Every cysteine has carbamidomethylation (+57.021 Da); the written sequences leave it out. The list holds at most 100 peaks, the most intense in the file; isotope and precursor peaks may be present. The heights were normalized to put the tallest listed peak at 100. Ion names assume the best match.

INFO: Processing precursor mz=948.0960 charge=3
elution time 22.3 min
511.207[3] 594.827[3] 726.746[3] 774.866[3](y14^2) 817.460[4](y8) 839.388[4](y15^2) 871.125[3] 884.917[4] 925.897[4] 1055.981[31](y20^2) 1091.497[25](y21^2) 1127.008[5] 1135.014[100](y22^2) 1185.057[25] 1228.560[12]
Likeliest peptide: ASDNSVSASSSTAERESDEDSSNALAVR
How sure: 60%
Other possibilities: nothing close

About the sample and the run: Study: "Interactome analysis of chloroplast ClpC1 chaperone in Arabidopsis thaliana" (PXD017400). The sample derives from Arabidopsis thaliana. Sample details: material: rosette leaf, StrepTactin affinity eluate. The digesting enzyme was trypsin. Analysis was carried out on Q Exactive.